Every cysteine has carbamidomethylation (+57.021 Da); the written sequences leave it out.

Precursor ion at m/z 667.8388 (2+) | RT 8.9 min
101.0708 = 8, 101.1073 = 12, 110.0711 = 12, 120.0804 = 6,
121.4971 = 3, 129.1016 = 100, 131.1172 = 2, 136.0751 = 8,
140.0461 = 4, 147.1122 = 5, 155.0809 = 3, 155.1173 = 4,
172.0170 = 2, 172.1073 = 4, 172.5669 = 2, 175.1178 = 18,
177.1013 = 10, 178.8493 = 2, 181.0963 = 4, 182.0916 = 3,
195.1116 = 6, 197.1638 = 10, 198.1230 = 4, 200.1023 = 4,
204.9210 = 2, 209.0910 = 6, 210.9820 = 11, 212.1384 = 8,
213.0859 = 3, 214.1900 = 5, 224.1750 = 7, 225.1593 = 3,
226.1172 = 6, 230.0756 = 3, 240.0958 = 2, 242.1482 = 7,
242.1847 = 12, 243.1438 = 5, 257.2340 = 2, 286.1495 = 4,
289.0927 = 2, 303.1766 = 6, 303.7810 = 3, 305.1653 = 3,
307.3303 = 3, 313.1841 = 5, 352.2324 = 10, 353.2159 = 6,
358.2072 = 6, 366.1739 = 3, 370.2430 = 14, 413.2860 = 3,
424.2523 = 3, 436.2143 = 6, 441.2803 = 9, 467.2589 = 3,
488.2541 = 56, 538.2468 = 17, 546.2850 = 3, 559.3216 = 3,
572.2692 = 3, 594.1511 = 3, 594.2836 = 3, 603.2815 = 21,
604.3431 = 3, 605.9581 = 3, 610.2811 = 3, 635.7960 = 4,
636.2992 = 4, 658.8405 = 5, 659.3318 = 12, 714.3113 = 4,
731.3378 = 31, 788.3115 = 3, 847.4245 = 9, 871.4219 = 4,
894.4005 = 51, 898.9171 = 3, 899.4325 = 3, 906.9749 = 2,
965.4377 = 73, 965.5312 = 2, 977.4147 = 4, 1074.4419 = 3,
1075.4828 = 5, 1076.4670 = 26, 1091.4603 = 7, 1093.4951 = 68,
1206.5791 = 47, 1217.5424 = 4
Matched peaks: y1 +R = 175.1178, y2 +Q = 303.1766, y4 +GQ = 488.2541, y5 +D = 603.2815, y6 +Q = 731.3378, y6^2+ = 366.1739, y7 +Y = 894.4005, y8 +A = 965.4377, y9 +Q = 1093.4951, y10 +L = 1206.5791, b2 +KL = 242.1847, b3 +Q = 370.2430, b4 +A = 441.2803, b5 +Y = 604.3431, b7 +QD = 847.4245, y2-17 = 286.1495, y6-17 = 714.3113, y9-18 = 1075.4828, y9-17 = 1076.4670, y9-18^2+ = 538.2468, b2-18 = 224.1750, b2-17 = 225.1593, b3-18 = 352.2324, b3-17 = 353.2159, b4-17 = 424.2523, b10-17^2+ = 572.2692, a1 = 101.1073, a2 = 214.1900, a4 = 413.2860, precursor-18^2+ = 658.8405, precursor-17^2+ = 659.3318, QA-28 internal = 172.1073, QA internal = 200.1023, LQ internal = 242.1482, LQA internal = 313.1841, imm. Q = 101.0708, imm. Y = 136.0751
Candidate peptides:
1) KLQAYQDGQQR (confident, 99%)
PTMs: none; Elemental formula: C56H91N19O19; Calculated monoisotopic mass: 1333.6739 Da; Matched intensity: 65%; Bond coverage: 9 of 10; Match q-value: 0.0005; Precursor neutral mass: 1333.663 Da; Order not fixed by the main ion series: G8-Q9

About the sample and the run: The origin of the sample is Actinia fragacea. Enzymatic digestion was performed using trypsin. MS/MS on Q Exactive HF, fragmentation by HCD.